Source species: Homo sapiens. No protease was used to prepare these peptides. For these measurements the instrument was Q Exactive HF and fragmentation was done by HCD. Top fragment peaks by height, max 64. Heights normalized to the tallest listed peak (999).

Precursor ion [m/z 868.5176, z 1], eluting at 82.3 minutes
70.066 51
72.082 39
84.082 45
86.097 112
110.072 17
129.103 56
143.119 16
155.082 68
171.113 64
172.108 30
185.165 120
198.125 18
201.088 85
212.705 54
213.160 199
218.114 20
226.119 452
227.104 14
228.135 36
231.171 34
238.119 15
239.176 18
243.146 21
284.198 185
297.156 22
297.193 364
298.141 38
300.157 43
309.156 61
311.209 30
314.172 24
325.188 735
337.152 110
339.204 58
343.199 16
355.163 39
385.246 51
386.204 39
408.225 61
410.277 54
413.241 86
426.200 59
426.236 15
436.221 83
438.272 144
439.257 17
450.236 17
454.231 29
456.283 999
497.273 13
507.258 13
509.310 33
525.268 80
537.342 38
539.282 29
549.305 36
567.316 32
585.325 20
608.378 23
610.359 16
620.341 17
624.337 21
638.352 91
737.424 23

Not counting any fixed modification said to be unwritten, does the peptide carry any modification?
No, nothing to report.

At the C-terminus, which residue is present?
The residue is leucine or isoleucine (L/I).

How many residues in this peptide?
The peptide has 9 residues.

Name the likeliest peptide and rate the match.
#1 IVAEPGAVL 99%

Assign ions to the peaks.
y2: 231.171
y5: 456.283
y6: 585.325
b2: 213.160
b3: 284.198
b4: 413.241
b6: 567.316
b7: 638.352
b8: 737.424
b6-H2O: 549.305
b7-H2O: 620.341
a2: 185.165
a4: 385.246
a7: 610.359
int. PGA: 226.119
int. GAV: 228.135
int. AEP: 298.141
int. VAE: 300.157
int. PGAV: 325.188
int. AEPG: 355.163
imm P: 70.066
imm V: 72.082
imm L/I: 86.097

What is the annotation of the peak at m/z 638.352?
m/z 638.352 is assigned as b7, that is, the first 7 residues (IVAEPGA), charge 1+.